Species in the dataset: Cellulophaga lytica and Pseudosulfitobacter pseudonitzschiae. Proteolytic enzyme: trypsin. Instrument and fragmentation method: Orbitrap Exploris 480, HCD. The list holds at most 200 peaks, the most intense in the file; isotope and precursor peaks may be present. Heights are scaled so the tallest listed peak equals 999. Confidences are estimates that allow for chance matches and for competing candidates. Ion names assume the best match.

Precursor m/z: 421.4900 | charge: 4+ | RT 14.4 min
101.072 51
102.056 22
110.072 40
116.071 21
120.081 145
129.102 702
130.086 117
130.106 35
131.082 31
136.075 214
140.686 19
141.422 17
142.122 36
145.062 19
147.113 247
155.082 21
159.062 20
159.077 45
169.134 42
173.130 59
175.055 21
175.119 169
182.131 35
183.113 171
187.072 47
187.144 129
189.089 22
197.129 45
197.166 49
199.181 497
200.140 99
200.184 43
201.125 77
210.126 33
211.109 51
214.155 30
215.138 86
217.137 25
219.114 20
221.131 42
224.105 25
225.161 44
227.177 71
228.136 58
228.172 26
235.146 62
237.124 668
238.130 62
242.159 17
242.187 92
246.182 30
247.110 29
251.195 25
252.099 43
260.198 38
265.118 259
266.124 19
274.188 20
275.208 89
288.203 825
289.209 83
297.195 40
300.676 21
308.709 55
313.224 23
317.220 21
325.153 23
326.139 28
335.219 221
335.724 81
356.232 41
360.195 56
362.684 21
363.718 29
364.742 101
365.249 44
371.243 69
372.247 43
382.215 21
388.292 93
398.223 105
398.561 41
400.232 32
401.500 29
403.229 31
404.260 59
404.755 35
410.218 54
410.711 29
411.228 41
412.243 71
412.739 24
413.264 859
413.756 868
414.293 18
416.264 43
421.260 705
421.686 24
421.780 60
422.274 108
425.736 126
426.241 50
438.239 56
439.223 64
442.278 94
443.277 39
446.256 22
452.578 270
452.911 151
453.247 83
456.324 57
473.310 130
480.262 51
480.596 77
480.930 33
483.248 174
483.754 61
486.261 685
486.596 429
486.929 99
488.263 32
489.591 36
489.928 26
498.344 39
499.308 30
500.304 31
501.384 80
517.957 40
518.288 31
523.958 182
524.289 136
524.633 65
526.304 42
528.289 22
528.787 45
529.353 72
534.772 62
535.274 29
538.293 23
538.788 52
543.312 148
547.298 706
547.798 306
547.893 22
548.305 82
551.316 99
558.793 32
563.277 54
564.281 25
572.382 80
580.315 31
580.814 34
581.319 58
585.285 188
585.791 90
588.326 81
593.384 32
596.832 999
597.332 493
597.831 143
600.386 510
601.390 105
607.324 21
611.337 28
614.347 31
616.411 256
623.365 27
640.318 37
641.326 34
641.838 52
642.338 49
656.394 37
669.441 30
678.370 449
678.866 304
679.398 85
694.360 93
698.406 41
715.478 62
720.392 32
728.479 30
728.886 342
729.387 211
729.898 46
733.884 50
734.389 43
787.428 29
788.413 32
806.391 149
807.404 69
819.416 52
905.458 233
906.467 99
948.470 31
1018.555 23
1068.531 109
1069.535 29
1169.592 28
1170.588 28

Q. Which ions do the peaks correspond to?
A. y10^2+ 596.83; y2 288.20; y9^2+ 547.30; y12^3+ 486.26; a2 199.18; y10^2+ isotope 597.33; y11^2+ 678.37; y12^3+ isotope 486.60; y12^2+ 728.89; y9^2+ isotope 547.80; y11^2+ isotope 678.87; y11^3+ 452.58; imm(Y) 136.08; y12^2+ isotope 729.39; y13^3+ 523.96; y8^2+ 483.25; y1 175.12; y11^3+ isotope 452.91; y10^2+ 2nd isotope 597.83; y13^3+ isotope 524.29; y7^2+ 425.74; y10^3+ 398.22; y12^3+ 2nd isotope 486.93; y6 694.36; y11^3+ 2nd isotope 453.25; y2 isotope 289.21; y9^2+ 2nd isotope 548.31; b2 227.18; y8^2+ isotope 483.75; y9-NH3^2+ 538.79; y7^2+ isotope 426.24; a2 isotope 200.18; y10^3+ isotope 398.56; imm(H) 110.07; KDR internal 400.23; y8-NH3 948.47; y3 403.23; y9-H2O^2+ 538.29

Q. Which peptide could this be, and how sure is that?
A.
1. LITYVKDRPGHDLR [99%]

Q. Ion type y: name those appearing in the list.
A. y1, y2, y3, y6, y7, y8, y9, y10, y11, y12 and y13.